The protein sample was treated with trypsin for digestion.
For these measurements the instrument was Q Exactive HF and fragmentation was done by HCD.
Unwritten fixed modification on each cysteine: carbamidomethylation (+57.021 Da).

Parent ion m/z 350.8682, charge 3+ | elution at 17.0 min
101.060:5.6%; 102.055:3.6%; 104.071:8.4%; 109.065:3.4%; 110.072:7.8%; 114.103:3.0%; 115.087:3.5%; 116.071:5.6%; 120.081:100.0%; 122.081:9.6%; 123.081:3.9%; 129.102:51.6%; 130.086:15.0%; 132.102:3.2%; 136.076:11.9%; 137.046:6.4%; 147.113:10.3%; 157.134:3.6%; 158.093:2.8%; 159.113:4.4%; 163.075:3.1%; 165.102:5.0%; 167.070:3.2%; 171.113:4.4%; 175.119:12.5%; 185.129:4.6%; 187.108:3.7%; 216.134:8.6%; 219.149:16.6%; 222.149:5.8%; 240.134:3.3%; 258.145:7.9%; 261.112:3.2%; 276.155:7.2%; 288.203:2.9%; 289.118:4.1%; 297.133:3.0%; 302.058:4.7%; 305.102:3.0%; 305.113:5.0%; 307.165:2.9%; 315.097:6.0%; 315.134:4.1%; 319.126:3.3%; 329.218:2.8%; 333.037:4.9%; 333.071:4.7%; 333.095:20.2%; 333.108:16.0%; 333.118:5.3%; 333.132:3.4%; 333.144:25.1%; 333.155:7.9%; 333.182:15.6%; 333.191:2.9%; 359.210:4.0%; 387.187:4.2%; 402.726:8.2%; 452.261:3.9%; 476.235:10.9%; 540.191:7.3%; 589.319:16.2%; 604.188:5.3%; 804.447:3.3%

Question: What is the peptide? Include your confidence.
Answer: FVSKLAEEK (confidence 99%)

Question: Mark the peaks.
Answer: 120.081 = imm(F); 129.102 = y1-H2O; 219.149 = a2; 589.319 = y5; 130.086 = y1-NH3; 476.235 = y4; 147.113 = y1; 402.726 = y7²⁺; 258.145 = y2-H2O; 276.155 = y2; 387.187 = y3-H2O; 359.210 = y6²⁺; 452.261 = y8²⁺; 102.055 = imm(E); 804.447 = y7; 329.218 = int. SKL

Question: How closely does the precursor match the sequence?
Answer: With a calculated m/z of 350.8658, the error comes to +6.7 ppm.

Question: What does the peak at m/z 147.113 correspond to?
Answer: The ion at m/z 147.113 is y1, corresponding to the last residue (K), charge 1+.

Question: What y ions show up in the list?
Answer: y1, y2, y4, y5, y6, y7 and y8.

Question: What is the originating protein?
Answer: Large ribosomal subunit protein uL15 (RPL28, P02406, Saccharomyces cerevisiae), residues 129 to 137.